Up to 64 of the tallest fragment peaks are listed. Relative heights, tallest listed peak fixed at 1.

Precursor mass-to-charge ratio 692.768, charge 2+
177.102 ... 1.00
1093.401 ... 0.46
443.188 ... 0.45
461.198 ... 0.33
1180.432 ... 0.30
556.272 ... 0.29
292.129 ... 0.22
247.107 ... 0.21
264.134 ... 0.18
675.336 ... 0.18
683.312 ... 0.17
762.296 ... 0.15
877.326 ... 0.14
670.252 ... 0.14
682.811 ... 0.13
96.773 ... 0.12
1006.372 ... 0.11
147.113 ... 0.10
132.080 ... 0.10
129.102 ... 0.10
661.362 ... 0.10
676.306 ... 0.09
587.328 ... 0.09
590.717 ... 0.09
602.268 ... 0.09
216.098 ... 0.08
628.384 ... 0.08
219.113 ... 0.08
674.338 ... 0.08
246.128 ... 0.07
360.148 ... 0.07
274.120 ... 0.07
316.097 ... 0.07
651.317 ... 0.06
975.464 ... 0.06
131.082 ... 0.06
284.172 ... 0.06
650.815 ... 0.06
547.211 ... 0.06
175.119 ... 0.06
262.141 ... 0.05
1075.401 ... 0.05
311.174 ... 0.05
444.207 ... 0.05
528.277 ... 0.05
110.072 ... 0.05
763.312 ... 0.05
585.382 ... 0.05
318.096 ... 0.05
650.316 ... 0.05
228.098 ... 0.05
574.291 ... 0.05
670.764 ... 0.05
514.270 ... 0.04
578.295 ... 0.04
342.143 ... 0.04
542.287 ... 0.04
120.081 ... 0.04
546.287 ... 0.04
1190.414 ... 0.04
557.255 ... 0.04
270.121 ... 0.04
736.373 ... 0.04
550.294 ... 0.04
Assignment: [+57.0215]-FSSEDC[+57.0215]GTC[+57.0215]HK
Confidence: 0.70
Assignments:
177.102	a1
1093.401	y9
1180.432	y10
292.129	b2
264.134	a2
762.296	y6
877.326	y7
1006.372	y8
147.113	y1
129.102	y1-18
590.717	y10^2+
602.268	y5
274.120	b2-18
284.172	y2
547.211	y9^2+
1075.401	y9-18
444.207	y3
110.072	Imm-H
120.081	Imm-F

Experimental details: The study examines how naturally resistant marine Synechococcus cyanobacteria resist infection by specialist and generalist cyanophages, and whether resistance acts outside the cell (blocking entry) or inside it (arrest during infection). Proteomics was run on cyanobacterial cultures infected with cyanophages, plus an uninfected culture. Conditions of this sample: organism: Synechococcus; treatment: cyanophage infection. Digestion of the proteins employed trypsin. Fragmentation by HCD; spectra measured on Q Exactive.